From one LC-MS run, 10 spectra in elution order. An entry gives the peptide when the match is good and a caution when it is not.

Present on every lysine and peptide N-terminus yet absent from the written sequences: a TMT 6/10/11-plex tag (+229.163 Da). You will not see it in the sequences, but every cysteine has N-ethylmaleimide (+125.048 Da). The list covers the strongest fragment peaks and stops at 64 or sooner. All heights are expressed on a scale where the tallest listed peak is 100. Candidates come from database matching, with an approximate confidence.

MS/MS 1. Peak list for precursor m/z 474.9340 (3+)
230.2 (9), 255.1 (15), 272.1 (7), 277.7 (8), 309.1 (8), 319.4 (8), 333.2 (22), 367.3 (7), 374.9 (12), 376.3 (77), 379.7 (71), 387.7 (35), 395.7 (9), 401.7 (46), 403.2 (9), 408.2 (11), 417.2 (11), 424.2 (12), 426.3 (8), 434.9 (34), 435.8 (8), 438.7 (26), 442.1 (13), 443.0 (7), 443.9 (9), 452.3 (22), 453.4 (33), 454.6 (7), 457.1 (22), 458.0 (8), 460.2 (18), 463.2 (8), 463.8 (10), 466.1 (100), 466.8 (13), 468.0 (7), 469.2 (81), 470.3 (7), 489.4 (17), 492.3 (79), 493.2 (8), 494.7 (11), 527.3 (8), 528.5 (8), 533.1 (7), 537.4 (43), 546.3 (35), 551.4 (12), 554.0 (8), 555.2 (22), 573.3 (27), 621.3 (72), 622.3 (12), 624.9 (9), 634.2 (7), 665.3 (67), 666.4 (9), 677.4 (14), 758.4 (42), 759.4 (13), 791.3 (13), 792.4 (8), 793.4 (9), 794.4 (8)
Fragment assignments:
- 492.3: y4
- 621.3: y5 +E
- 758.4: y6 +H
- 379.7: y6++
- 443.9: y7++ +Q
- 367.3: b1 +H
- 424.2: b2 +G
- 537.4: b3 +L
- 665.3: b4 +Q
- 333.2: b4++
- 401.7: b5++ +H
- 466.1: b6++ +E
- 494.7: b7++ +G
- 551.4: b8++ +I
- 624.9: b9++ +F
- 417.2: y3-H2O or b9+++
- 469.2: p-H2O+++
- 493.2: y4 13C
- 622.3: y5 13C
- 666.4: b4 13C
- 759.4: y6 13C
Candidate sequences:
1. HGLQHEGIFR [firm]
Mods: only the fixed ones | Molecular formula: C61[13C]4H100N19[15N]O16 | Matched intensity: 53% | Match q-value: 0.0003

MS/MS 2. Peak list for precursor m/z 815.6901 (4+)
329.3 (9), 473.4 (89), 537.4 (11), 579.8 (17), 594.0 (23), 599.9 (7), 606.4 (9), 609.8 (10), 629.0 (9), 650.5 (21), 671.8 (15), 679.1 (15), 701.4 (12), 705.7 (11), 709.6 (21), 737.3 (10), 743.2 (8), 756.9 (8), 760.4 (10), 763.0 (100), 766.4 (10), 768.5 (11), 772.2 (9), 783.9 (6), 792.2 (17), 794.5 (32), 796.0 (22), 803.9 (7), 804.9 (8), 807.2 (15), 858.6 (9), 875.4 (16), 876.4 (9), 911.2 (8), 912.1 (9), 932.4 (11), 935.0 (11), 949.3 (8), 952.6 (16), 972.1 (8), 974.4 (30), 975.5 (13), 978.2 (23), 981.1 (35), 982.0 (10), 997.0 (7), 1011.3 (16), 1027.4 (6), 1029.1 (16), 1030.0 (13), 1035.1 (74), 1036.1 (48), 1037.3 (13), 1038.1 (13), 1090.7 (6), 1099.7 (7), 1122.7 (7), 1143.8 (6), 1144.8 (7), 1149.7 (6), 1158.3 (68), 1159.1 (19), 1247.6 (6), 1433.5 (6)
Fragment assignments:
- 329.3: y3 +GPR
- 952.6: y17++
- 981.1: y18++ +G
- 1037.3: y19++ +L
- 1122.7: y21++ +GL
- 1158.3: y22++ +A
- 473.4: b5++
- 537.4: b7++ +AG
- 594.0: b8++ +L
- 650.5: b9++ +L
- 679.1: b10++ +G
- 858.6: b20+++
- 978.2: b24+++
- 997.0: b25+++ +G
- 935.0: b13++ or b23+++
Candidate sequences:
1. GEKGDAGLLGPKGETGDVGM(ox)TGAEGPR [fair]
2. GEKGDAGLLGP(ox)KGETGDVGMTGAEGPR [speculative]
Positional isomers that this scan does not fully resolve.

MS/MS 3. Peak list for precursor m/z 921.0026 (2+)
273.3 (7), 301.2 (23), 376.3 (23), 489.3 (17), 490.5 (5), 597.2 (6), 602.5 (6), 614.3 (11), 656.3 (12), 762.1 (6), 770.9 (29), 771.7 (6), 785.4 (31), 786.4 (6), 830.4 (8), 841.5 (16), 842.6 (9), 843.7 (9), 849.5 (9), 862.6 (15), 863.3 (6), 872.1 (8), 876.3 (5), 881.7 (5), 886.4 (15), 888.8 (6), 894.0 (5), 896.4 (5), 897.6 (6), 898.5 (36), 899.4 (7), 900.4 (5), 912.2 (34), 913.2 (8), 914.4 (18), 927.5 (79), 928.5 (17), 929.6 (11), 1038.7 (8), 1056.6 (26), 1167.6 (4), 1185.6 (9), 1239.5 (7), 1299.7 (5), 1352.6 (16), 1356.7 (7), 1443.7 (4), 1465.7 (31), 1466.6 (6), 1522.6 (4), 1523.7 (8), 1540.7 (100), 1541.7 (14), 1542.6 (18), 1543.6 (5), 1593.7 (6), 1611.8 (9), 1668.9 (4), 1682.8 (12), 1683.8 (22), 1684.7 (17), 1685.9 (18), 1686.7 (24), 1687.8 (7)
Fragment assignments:
- 376.3: y1 +K
- 489.3: y2 +L
- 602.5: y3 +L
- 830.4: y4 +C
- 927.5: y5 +P
- 1056.6: y6 +E
- 1185.6: y7 +E
- 1299.7: y8 +N
- 1356.7: y9 +G
- 1443.7: y10 +S
- 1540.7: y11 +P
- 770.9: y11++
- 301.2: b1 +A
- 656.3: b5
- 785.4: b6 +E
- 914.4: b7 +E
- 1239.5: b9 +PC
- 1352.6: b10 +L
- 1465.7: b11 +L
- 1038.7: y6-H2O
- 1167.6: y7-H2O
- 1523.7: y11-NH3
- 896.4: b7-H2O
- 273.3: a1
- 886.4: a7
- 912.2: p-H2O++
- 490.5: y2 13C
- 786.4: b6 13C
- 928.5: y5 13C
- 1466.6: b11 13C
- 1541.7: y11 13C
Candidate sequences:
1. APSGNEEPCLLK [firm]
Mods: only the fixed ones | Molecular formula: C75[13C]8H135N17[15N]2O25S | Matched intensity: 63% | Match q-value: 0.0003

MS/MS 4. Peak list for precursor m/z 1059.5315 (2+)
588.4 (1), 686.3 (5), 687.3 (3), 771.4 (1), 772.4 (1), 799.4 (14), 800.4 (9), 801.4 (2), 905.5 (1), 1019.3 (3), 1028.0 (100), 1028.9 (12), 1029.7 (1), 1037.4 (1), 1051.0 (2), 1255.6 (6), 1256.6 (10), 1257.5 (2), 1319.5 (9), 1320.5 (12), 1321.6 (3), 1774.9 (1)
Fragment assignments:
- 588.4: y5
- 1319.5: y12
- 686.3: b3 +DCL
- 799.4: b4 +I
- 771.4: a4
- 800.4: b4 13C
Candidate sequences:
1. DCLIPM(ox)GITSENVAER [good]
Mods: oxidation on M6 | Molecular formula: C86[13C]4H149N22[15N]O31S2 | Matched intensity: 20% | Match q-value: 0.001

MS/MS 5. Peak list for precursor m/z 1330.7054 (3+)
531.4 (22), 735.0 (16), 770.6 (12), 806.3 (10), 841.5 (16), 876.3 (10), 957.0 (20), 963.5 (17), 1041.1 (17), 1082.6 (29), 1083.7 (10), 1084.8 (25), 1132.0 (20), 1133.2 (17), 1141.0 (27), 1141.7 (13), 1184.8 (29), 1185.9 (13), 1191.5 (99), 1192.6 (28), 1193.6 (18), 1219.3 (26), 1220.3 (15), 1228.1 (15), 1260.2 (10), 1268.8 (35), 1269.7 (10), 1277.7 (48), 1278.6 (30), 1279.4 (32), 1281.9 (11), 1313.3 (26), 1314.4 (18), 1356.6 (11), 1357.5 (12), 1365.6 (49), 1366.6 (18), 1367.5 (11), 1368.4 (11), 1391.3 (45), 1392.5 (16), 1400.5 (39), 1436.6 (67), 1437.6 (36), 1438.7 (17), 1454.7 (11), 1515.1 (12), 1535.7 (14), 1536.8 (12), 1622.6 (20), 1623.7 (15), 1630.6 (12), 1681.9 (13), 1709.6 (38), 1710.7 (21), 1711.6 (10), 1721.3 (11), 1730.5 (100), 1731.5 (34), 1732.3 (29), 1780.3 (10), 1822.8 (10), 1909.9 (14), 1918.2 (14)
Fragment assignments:
- 876.3: y9
- 963.5: y10 +S
- 1191.5: y12 +PM
- 1278.6: y13 +S
- 1365.6: y14 +S
- 1436.6: y15 +A
- 1535.7: y16 +V
- 1622.6: y17 +S
- 1709.6: y18 +S
- 1822.8: y19 +L
- 1909.9: y20 +S
- 1454.7: y32++
- 1730.5: y35++ +PPK
- 531.4: b3 +TSL
- 1082.6: b6 +PPK
- 735.0: b10++
- 770.6: b11++ +A
- 841.5: b13++ +AA
- 957.0: b16++ +SSG
- 1041.1: b18++ +PA
- 1084.8: b19++ +S
- 1141.0: b20++ +L
- 1184.8: b21++ +S
- 1228.1: b22++ +S
- 1277.7: b23++ +V
- 1313.3: b24++ +A
- 1356.6: b25++ +S
- 1400.5: b26++ +S
- 1780.3: b34++
- 1219.3: b22-H2O++
- 1268.8: b23-H2O++
- 1391.3: b26-H2O++
- 1681.9: b13 or y34++
- 1083.7: b6 13C
- 1192.6: y12 13C
- 1366.6: y14 13C
- 1437.6: y15 13C
- 1536.8: y16 13C
- 1623.7: y17 13C
- 1710.7: y18 13C
Candidate sequences:
1. TSLPPKPGTMAAASSGPASLSSVASSPMSSSLGTAGQR [firm]
Mods: only the fixed ones | Molecular formula: C162[13C]8H287N45[15N]2O58S2 | Matched intensity: 74% | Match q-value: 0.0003

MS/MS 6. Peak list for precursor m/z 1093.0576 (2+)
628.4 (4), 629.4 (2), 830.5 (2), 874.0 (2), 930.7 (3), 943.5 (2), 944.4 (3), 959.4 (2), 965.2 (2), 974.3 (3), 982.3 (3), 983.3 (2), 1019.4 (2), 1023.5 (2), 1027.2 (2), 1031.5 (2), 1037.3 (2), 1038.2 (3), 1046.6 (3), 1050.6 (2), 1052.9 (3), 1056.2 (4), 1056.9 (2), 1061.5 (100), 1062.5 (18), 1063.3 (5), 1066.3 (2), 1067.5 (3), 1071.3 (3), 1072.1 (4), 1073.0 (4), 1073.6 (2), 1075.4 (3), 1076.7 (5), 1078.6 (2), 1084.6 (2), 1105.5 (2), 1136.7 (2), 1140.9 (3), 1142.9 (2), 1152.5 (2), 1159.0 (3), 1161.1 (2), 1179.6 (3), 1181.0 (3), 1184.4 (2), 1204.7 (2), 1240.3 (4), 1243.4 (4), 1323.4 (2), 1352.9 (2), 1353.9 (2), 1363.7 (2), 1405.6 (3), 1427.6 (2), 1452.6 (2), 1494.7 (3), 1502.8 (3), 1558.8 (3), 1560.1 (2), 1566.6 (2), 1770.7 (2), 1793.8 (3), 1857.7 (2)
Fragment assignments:
- 628.4: b4
- 830.5: b6 +MA
- 943.5: b7 +I
- 629.4: b4 13C
Candidate sequences:
1. VSPDMAIFITM(ox)NPGYAGR [tentative]

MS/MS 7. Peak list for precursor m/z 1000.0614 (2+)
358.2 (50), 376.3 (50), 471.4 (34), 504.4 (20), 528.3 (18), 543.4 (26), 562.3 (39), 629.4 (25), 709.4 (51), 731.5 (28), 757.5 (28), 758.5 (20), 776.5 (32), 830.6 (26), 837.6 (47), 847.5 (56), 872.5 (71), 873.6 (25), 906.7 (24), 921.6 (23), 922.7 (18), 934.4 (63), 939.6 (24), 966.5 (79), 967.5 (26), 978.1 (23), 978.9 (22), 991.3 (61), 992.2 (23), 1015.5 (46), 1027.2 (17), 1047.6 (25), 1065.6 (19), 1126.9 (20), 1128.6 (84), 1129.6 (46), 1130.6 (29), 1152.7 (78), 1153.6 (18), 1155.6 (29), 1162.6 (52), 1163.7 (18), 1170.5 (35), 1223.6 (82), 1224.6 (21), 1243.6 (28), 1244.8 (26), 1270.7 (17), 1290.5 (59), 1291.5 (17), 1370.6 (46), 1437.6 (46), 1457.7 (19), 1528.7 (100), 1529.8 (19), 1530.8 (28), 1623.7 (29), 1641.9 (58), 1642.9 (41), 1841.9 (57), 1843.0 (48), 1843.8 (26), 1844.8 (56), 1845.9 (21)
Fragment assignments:
- 376.3: y1 +K
- 562.3: y2 +W
- 709.4: y3 +F
- 837.6: y4 +Q
- 966.5: y5 +E
- 1065.6: y6 +V
- 1152.7: y7 +S
- 1223.6: y8 +A
- 1370.6: y9 +F
- 1528.7: y11 +GT
- 1641.9: y12 +I
- 358.2: b1 +Q
- 471.4: b2 +I
- 528.3: b3 +G
- 629.4: b4 +T
- 776.5: b5 +F
- 847.5: b6 +A
- 934.4: b7 +S
- 1162.6: b9 +VE
- 1437.6: b11 +QF
- 1623.7: b12 +W
- 1047.6: y6-H2O
- 1015.5: b8-H2O
- 991.3: p-H2O++
- 967.5: y5 13C
- 1153.6: y7 13C
- 1163.7: b9 13C
- 1224.6: y8 13C
- 1529.8: y11 13C
- 1642.9: y12 13C
Candidate sequences:
1. QIGTFASVEQFWK [firm]
Mods: only the fixed ones | Molecular formula: C89[13C]8H145N19[15N]2O24 | Matched intensity: 56% | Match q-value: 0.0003

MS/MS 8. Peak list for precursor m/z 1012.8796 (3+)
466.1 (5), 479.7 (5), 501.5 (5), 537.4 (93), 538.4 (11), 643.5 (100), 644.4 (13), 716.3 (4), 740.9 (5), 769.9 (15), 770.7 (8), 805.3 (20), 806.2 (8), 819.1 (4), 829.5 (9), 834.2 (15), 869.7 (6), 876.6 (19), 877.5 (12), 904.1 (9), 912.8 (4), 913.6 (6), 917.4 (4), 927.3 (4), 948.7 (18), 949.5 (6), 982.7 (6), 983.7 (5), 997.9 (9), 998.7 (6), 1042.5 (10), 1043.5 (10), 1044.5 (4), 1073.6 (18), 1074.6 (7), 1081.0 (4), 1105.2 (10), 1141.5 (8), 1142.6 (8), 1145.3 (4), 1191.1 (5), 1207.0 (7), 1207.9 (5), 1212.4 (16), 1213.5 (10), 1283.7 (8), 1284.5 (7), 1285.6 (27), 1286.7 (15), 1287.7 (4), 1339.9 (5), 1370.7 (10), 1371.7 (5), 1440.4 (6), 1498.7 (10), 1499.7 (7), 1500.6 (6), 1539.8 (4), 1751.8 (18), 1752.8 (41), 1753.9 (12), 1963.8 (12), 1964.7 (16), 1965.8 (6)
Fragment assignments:
- 716.3: y5
- 1042.5: y8 +NVI
- 1141.5: y9 +V
- 1212.4: y10 +A
- 1283.7: y11 +A
- 1370.7: y12 +S
- 1498.7: y13 +Q
- 1751.8: y16 +PGV
- 876.6: y16++
- 982.7: y18++ +PD
- 829.5: b3 +EKL
- 479.7: b4++ +E
- 1073.6: b5 +D
- 537.4: b5++
- 1285.6: b7 +PD
- 643.5: b7++
- 769.9: b10++ +PGV
- 834.2: b11++ +Q
- 948.7: b14++ +SAA
- 997.9: b15++ +V
- 740.9: y13-H2O++
- 904.1: b13-H2O++
- 1074.6: b5 13C
- 1213.5: y10 13C
- 1284.5: y11 13C
- 1286.7: b7 13C
- 1371.7: y12 13C
- 1499.7: y13 13C
Candidate sequences:
1. EKLEDPDPGVQSAAVNVICELAR [firm]
Mods: only the fixed ones | Molecular formula: C126[13C]8H220N32[15N]2O43S | Matched intensity: 62% | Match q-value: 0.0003

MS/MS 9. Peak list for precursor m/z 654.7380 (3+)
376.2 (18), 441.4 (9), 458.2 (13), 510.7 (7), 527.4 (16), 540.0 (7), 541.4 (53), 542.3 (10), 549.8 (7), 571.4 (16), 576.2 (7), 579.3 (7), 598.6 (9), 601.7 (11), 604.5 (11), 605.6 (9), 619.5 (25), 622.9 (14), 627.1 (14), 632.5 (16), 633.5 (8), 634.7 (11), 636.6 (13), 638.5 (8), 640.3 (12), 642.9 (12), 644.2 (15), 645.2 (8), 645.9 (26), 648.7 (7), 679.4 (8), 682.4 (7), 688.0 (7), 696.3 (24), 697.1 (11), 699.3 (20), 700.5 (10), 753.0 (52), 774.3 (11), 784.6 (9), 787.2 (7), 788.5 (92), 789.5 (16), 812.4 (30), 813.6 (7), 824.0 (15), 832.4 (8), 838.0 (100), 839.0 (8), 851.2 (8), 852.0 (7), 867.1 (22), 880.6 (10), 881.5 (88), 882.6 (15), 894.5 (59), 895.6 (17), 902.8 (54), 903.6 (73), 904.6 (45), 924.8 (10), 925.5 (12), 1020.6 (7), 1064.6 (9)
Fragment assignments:
- 571.4: y5
- 784.6: y8 +GGV
- 881.5: y9 +P
- 632.5: y12++ +LLR
- 699.3: b3 +CLQ
- 812.4: b4 +L
- 925.5: b5 +L
- 541.4: b6++ +R
- 788.5: b12++
- 838.0: b13++ +V
- 894.5: b14++ +L
- 1020.6: y10-NH3
- 682.4: b3-NH3
- 1064.6: b6-NH3
- 441.4: y9++ or y4-NH3
- 458.2: y4 or b1
- 696.3: b10++ or y13++
- 753.0: y14++ or b11++
- 648.7: p-H2O+++
- 700.5: b3 13C
- 813.6: b4 13C
- 882.6: y9 13C
Candidate sequences:
1. CLQLLRPGGVLAVLR [firm]
Mods: only the fixed ones | Molecular formula: C86[13C]4H157N24[15N]O21S | Matched intensity: 51% | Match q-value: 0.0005

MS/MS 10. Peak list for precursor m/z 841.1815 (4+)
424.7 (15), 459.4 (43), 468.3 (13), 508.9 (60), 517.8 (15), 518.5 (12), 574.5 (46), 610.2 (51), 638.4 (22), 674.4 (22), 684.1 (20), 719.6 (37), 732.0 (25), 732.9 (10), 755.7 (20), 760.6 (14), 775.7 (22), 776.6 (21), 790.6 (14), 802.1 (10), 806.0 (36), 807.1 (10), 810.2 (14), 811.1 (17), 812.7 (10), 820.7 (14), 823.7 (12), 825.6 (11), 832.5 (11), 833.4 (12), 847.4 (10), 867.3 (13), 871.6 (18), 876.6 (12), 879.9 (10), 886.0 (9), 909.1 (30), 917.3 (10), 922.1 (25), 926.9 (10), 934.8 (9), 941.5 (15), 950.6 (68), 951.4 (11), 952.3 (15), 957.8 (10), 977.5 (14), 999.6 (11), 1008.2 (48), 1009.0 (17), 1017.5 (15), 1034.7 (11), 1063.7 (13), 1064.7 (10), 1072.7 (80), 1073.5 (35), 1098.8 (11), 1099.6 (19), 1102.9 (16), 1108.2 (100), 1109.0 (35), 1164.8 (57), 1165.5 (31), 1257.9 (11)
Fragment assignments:
- 610.2: y5
- 806.0: y13++
- 871.6: y14++ +M
- 922.1: y15++ +T
- 950.6: y16++ +G
- 1008.2: y17++ +D
- 1072.7: y18++ +E
- 1108.2: y19++ +A
- 1164.8: y20++ +I
- 1257.9: y22++ +SV
- 638.4: b4
- 424.7: b6++ +PL
- 468.3: b7++ +S
- 517.8: b8++ +V
- 574.5: b9++ +I
- 674.4: b11++ +AE
- 732.0: b12++ +D
- 760.6: b13++ +G
- 811.1: b14++ +T
- 926.9: b16++ +MT
- 876.6: b15++ or y23+++
- 909.1: y7 or y24+++
Candidate sequences:
1. HGLTPLSVIAEDGTMTSLCGDWLQGLHR [firm]
Mods: only the fixed ones | Molecular formula: C144[13C]4H234N39[15N]O45S2 | Matched intensity: 51% | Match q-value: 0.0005

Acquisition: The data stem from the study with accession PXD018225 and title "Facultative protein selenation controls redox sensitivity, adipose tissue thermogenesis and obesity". The sample comes from Mus musculus. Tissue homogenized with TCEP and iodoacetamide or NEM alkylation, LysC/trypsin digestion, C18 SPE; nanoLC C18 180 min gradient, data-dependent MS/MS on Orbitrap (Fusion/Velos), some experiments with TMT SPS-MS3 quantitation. Proteolysis was carried out with trypsin. For these measurements the instrument was LTQ Orbitrap Velos and fragmentation was done by CID. Expect fragment mass errors of up to 0.5 m/z.